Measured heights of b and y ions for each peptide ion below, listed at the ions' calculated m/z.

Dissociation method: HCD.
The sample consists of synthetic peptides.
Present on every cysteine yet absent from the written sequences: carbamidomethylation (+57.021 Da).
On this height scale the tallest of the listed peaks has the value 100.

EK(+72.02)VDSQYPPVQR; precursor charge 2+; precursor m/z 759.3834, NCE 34
596.352 Th, 100 y5
1089.532 Th, 45 y9
1188.601 Th, 39 y10
974.505 Th, 29 y8
330.166 Th, 29 b2
175.119 Th, 25 y1
499.299 Th, 15 y4
887.473 Th, 9 y7
303.178 Th, 8 y2
429.234 Th, 7 b3
922.415 Th, 1 b7
544.261 Th, 1 b4
402.246 Th, 1 y3
545.270 Th, 1 y9 2+
631.293 Th, 1 b5

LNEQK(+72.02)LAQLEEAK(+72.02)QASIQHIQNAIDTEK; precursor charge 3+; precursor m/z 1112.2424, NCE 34
492.230 Th, 100 y4
228.134 Th, 88 b2
1168.596 Th, 87 y10
1169.598 Th, 80 y20 2+
357.177 Th, 73 b3
377.203 Th, 71 y3
685.352 Th, 64 b5
1031.537 Th, 59 y9
1496.770 Th, 57 y13
918.453 Th, 56 y8
1567.807 Th, 54 y14
485.235 Th, 50 b4
790.394 Th, 48 y7
1296.654 Th, 46 y11
1269.146 Th, 43 y22 2+
605.314 Th, 36 y5
1113.056 Th, 27 y19 2+
147.113 Th, 27 y1
1409.738 Th, 24 y12
676.351 Th, 24 y6
1325.688 Th, 19 y23 2+
1695.866 Th, 19 y15
1048.535 Th, 19 y18 2+
948.495 Th, 18 y16 2+
984.013 Th, 18 y17 2+
276.155 Th, 17 y2
798.436 Th, 16 b6
1895.982 Th, 14 y16
869.473 Th, 13 b7
1233.627 Th, 13 y21 2+
1425.746 Th, 11 y24 2+
997.531 Th, 11 b8
1479.762 Th, 9 b25 2+
1152.595 Th, 8 b19 2+
748.889 Th, 8 y13 2+
584.801 Th, 8 y10 2+
963.494 Th, 7 b16 2+
1967.019 Th, 7 y17
784.407 Th, 7 y14 2+
848.437 Th, 6 y15 2+
1489.775 Th, 4 y25 2+
648.831 Th, 4 y11 2+
705.373 Th, 4 y12 2+

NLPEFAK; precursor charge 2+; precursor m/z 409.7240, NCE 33
591.314 Th, 100 y5
365.218 Th, 56 y3
147.113 Th, 38 y1
494.261 Th, 26 y4
296.160 Th, 26 y5 2+
218.150 Th, 21 y2
228.134 Th, 10 b2
704.398 Th, 1 y6
325.187 Th, 1 b3

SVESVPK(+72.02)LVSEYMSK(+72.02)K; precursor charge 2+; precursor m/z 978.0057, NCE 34
1453.761 Th, 100 y11
187.108 Th, 70 b2
944.439 Th, 31 y7
1043.508 Th, 28 y8
727.384 Th, 27 y11 2+
316.150 Th, 26 b3
1156.592 Th, 26 y9
728.365 Th, 25 y5
403.182 Th, 16 b4
347.229 Th, 16 y2
434.261 Th, 16 y3
147.113 Th, 12 y1
857.407 Th, 8 y6
565.301 Th, 7 y4
1356.708 Th, 5 y10
502.251 Th, 3 b5

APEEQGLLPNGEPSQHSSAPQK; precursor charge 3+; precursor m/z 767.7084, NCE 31
725.346 Th, 100 b7
732.347 Th, 77 y14 2+
533.767 Th, 63 y10 2+
1066.528 Th, 42 y10
372.224 Th, 36 y3
147.113 Th, 31 y1
838.430 Th, 22 b8
169.097 Th, 22 b2
298.140 Th, 19 b3
617.325 Th, 15 y6
788.889 Th, 13 y15 2+
612.262 Th, 13 b6
555.241 Th, 11 b5
754.384 Th, 10 y7
1252.592 Th, 8 y12
873.942 Th, 6 y17 2+
485.241 Th, 6 y9 2+
882.443 Th, 5 y8
427.182 Th, 5 b4
1049.526 Th, 5 b10
377.696 Th, 4 y7 2+
275.171 Th, 4 y2
683.821 Th, 3 y13 2+
626.799 Th, 3 y12 2+
1366.635 Th, 2 y13
1106.548 Th, 2 b11
443.261 Th, 1 y4
1235.590 Th, 1 b12
530.293 Th, 1 y5

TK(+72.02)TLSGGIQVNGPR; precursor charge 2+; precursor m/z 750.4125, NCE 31
984.522 Th, 100 y10
1198.654 Th, 90 y12
302.171 Th, 77 b2
1097.606 Th, 58 y11
897.490 Th, 56 y9
403.219 Th, 43 b3
175.119 Th, 37 y1
670.363 Th, 28 y6
443.236 Th, 21 y4
840.469 Th, 15 y8
660.356 Th, 12 b6
783.447 Th, 11 y7
359.193 Th, 10 b7 2+
542.305 Th, 10 y5
529.298 Th, 4 b10 2+
516.303 Th, 4 b4
958.520 Th, 2 b9
586.320 Th, 2 b11 2+
549.307 Th, 1 y11 2+

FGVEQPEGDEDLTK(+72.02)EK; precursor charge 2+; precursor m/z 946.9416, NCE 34
1332.617 Th, 100 y11
205.097 Th, 22 b2
304.166 Th, 21 b3
1106.521 Th, 20 y9
577.319 Th, 19 y4
433.208 Th, 14 b4
690.403 Th, 14 y5
476.271 Th, 13 y3
934.473 Th, 11 y7
666.812 Th, 10 y11 2+
147.113 Th, 9 y1
805.430 Th, 8 y6
561.267 Th, 7 b5
1049.500 Th, 6 y8
276.155 Th, 5 y2
1589.718 Th, 4 y13
1235.564 Th, 4 y10

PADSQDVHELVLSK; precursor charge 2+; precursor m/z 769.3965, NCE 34
234.145 Th, 100 y2
490.209 Th, 99 b9 2+
347.229 Th, 82 y3
1092.496 Th, 71 b10
284.124 Th, 67 b3
546.751 Th, 67 b10 2+
1191.564 Th, 58 b11
147.113 Th, 52 y1
979.412 Th, 48 b9
614.242 Th, 40 b6
825.483 Th, 40 y7
169.097 Th, 38 b2
1039.578 Th, 28 y9
446.297 Th, 27 y4
720.870 Th, 26 y13 2+
713.310 Th, 26 b7
685.352 Th, 23 y12 2+
850.369 Th, 23 b8
1254.669 Th, 22 y11
559.381 Th, 22 y5
1369.696 Th, 22 y12
1304.648 Th, 20 b12
596.286 Th, 20 b11 2+
688.424 Th, 19 y6
371.156 Th, 19 b4
924.551 Th, 19 y8
627.838 Th, 16 y11 2+
1440.733 Th, 15 y13
425.688 Th, 12 b8 2+

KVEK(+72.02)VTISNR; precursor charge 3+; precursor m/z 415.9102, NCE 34
376.194 Th, 100 y3
489.278 Th, 68 y4
590.326 Th, 66 y5
557.329 Th, 35 b4
175.119 Th, 35 y1
357.213 Th, 15 b3
289.162 Th, 8 y2
279.168 Th, 6 b4 2+
379.226 Th, 6 b6 2+
228.171 Th, 5 b2
689.394 Th, 5 y6
757.445 Th, 4 b6
559.314 Th, 3 y9 2+
245.143 Th, 1 y4 2+
188.601 Th, 1 y3 2+
889.510 Th, 1 y7
295.666 Th, 1 y5 2+

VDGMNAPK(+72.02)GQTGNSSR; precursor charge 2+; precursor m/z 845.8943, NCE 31
1103.544 Th, 100 y10
552.276 Th, 30 y10 2+
806.375 Th, 22 y8
1174.581 Th, 21 y11
272.124 Th, 16 b3
621.295 Th, 13 y6
1288.624 Th, 9 y12
588.245 Th, 9 b6
520.247 Th, 8 y5
1006.491 Th, 6 y9
749.354 Th, 5 y7
175.119 Th, 4 y1
517.208 Th, 4 b5
587.794 Th, 4 y11 2+
349.183 Th, 3 y3
262.151 Th, 3 y2
215.103 Th, 3 b2
503.749 Th, 2 y9 2+
463.226 Th, 2 y4
403.165 Th, 1 b4
738.847 Th, 1 y14 2+
1419.665 Th, 1 y13
1476.686 Th, 1 y14
885.413 Th, 1 b8
685.297 Th, 1 b7
942.435 Th, 1 b9

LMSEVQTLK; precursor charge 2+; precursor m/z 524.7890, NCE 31
804.446 Th, 100 y7
147.113 Th, 45 y1
245.132 Th, 24 b2
588.372 Th, 11 y5
361.245 Th, 11 y3
489.303 Th, 11 y4
260.197 Th, 9 y2
717.414 Th, 5 y6
332.164 Th, 4 b3
688.333 Th, 2 b6
560.275 Th, 1 b5

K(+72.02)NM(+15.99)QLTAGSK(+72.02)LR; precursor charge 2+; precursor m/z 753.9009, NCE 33
804.457 Th, 100 y7
917.541 Th, 47 y8
703.410 Th, 42 y6
1045.600 Th, 40 y9
632.373 Th, 37 y5
315.166 Th, 32 b2
462.202 Th, 23 b3
1192.635 Th, 14 y10
175.119 Th, 14 y1
590.260 Th, 9 b4
575.351 Th, 8 y4
288.203 Th, 5 y2
1306.678 Th, 5 y11
488.319 Th, 5 y3
703.344 Th, 3 b5

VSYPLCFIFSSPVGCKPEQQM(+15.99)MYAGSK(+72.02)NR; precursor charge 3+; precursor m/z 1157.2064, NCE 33
1627.720 Th, 100 y13
633.331 Th, 86 y5
867.432 Th, 72 y7
1685.772 Th, 70 y28 2+
175.119 Th, 62 y1
704.369 Th, 42 y6
1273.566 Th, 33 y10
1214.591 Th, 33 b10
878.411 Th, 30 y14 2+
447.224 Th, 30 b4
1401.625 Th, 29 y11
1145.508 Th, 26 y9
489.278 Th, 22 y3
187.108 Th, 17 b2
289.162 Th, 16 y2

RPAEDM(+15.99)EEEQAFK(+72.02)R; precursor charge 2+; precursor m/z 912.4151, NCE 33
569.268 Th, 100 b5
175.119 Th, 53 y1
721.399 Th, 29 y5
254.161 Th, 28 b2
850.442 Th, 24 y6
979.484 Th, 20 y7
454.241 Th, 17 b4
1255.562 Th, 17 y9
1667.722 Th, 10 y13
1449.595 Th, 10 b12
1108.527 Th, 10 y8
1103.431 Th, 10 b9
1302.527 Th, 10 b11
1649.711 Th, 8 b13
651.767 Th, 7 b11 2+
375.235 Th, 7 y2
974.388 Th, 7 b8
593.341 Th, 6 y4
1570.669 Th, 6 y12
1231.490 Th, 6 b10
522.303 Th, 6 y3
616.248 Th, 5 b10 2+
845.346 Th, 4 b7
325.198 Th, 3 b3
834.365 Th, 3 y13 2+
716.303 Th, 2 b6